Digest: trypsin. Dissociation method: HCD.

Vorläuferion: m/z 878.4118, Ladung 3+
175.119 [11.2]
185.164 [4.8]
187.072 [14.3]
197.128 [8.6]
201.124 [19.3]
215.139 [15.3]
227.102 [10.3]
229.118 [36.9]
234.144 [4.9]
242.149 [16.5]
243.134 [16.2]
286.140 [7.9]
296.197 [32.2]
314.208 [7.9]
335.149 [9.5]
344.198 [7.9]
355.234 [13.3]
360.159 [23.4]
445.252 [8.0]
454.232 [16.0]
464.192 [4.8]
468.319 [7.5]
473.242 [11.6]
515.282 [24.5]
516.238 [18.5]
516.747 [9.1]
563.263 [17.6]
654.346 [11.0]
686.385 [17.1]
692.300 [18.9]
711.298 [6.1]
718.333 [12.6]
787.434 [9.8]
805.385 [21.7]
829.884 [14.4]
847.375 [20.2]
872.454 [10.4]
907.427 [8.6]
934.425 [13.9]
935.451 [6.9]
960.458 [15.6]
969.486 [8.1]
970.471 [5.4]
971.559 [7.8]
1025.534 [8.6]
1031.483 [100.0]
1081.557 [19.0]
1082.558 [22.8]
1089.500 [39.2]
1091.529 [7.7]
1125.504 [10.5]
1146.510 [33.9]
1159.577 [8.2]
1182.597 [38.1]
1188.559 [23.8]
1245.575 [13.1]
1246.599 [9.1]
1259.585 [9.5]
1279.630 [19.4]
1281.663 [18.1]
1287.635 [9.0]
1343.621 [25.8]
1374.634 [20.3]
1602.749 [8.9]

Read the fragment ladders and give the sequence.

For the precursor at m/z 878.4118 in charge state 3+, the neutral mass is 2632.214 Da.

From a start of water plus a proton (19.018), the y ions read from the C-terminal end:
y1 175.119: +156.101 = R
y2 335.149: +160.030 = C(+57.02)
y3 464.192: +129.043 = E
y4 563.263: +99.071 = V
y5 692.300: +129.037 = E
y6 805.385: +113.085 = L/I
y7 934.425: +129.040 = E
y8 1031.483: +97.058 = P
y9 1146.510: +115.027 = D
y10 1259.585: +113.075 = L/I
MH+ minus the last y ion: 1373.64 = an unassigned stretch

b-ion ladder, read starting at the N-terminus, from a single proton (1.007):
b? 718.333: +717.326 = an unassigned stretch
b? 847.375: +129.042 = E
b? 960.458: +113.083 = L/I
b? 1089.500: +129.042 = E
b? 1188.559: +99.059 = V
b? 1245.575: +57.016 = G
b? 1374.634: +129.059 = E
b? 1602.749: +228.115 = possibly D + L/I, or E + V (order not shown)

The steps fix [717.326]ELEVGELDPELEVEC[Carbamidomethyl]R, where a mass stands for residues that they leave open. I and L are not distinguished.

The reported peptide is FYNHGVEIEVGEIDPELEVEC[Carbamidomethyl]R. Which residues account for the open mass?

- FYNHGV: calculated 717.323, observed 717.326
The whole peptide comes to 2632.212 Da, against 2632.214 measured.

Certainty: very strong, 99%
Annotation:
y1: 175.119
y2: 335.149
y3: 464.192
y4: 563.263
y5: 692.300
y6: 805.385
y7: 934.425
y8: 1031.483
y8^2+: 516.238
y9: 1146.510
y10: 1259.585
b6: 718.333
b7: 847.375
b8: 960.458
b9: 1089.500
b10: 1188.559
b11: 1245.575
b12: 1374.634
b14: 1602.749
internal-GE: 187.072
internal-VE-28: 201.124
internal-EI-28: 215.139
internal-PE: 227.102
internal-VE: 229.118
internal-EI: 243.134
internal-GVE: 286.140
Probably mixed in: GALLLVSDNPM[Oxidation]IPDGVK, charge 2, m/z 877.97; its peaks: b3 242.149, b4 355.234, b5 468.319, y5 515.282, y8 872.454